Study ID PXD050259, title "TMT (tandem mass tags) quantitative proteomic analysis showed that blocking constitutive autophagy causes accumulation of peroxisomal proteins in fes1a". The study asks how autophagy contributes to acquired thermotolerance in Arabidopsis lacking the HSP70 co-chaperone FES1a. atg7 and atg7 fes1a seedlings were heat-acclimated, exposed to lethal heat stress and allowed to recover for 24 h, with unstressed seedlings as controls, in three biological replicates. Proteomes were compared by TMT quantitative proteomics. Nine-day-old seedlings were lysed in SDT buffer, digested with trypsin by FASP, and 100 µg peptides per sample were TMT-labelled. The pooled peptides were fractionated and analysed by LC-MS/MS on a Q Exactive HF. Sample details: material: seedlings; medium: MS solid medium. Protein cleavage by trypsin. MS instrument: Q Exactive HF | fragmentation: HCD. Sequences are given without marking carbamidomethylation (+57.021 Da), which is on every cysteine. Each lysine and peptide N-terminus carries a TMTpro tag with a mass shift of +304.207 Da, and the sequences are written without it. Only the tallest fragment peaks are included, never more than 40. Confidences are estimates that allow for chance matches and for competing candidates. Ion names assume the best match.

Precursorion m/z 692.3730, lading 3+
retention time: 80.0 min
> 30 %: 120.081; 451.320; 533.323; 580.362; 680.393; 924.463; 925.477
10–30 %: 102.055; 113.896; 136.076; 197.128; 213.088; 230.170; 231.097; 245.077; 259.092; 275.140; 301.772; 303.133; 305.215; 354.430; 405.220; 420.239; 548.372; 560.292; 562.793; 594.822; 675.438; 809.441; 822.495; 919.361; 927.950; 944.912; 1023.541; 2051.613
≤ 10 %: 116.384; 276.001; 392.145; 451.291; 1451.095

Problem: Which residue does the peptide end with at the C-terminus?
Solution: It is lysine (K).

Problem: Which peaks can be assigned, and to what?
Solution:
| m/z | ion |
|---|---|
| 451.320 | y1 |
| 580.362 | y2 |
| 822.495 | y4 |
| 420.239 | b1 |
| 533.323 | b2 |
| 680.393 | b3 |
| 809.441 | b4 |
| 924.463 | b5 |
| 1023.541 | b6 |
| 675.438 | y3-18 |
| 213.088 | int(TE-18) |
| 231.097 | int(TE) |
| 245.077 | int(ED) |
| 259.092 | int(EE) |
| 392.145 | int(FED) |
| 102.055 | imm E |
| 120.081 | imm F |
| 305.215 | cleaved tag |

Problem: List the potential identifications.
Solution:
- DLFEDVTEELEK | very strong